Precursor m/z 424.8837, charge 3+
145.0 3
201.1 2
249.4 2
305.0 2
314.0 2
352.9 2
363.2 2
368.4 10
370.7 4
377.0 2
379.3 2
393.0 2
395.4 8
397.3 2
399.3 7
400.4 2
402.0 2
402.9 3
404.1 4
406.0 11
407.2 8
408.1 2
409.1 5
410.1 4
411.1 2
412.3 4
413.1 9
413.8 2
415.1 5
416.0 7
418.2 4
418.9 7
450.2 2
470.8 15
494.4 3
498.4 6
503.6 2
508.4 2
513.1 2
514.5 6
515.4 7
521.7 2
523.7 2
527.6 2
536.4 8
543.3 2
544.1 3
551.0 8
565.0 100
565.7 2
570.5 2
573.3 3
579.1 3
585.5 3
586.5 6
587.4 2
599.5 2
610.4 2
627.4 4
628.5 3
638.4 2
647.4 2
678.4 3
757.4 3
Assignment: GSGMSILEVSHR 99%
PTMs: none; Calculated monoisotopic mass: 1271.6292 Da; Explained intensity: 43%; Cleavages seen: 6 of 11; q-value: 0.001; Neutral mass: 1271.629 Da; Order not fixed by the main ion series: G3-M4, S5-L7, S10-R12
Peak identities:
399.3	y3
498.4	y4
627.4	y5
470.8	y8++
565.0	y10++
406.0	y11+++
145.0	b2
400.4	y3 isotope

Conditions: Experimental condition: run type: fraction series; organism: Methanosaeta and Candidatus Velamenicoccus archaeovorus (enrichment culture); material: cells; medium: methanogenic medium with limonene as carbon source; fraction: gel slice 10. Digestion was done with trypsin. Instrument: LTQ Orbitrap Velos, CID. Fragment m/z values are accurate only to about 0.5.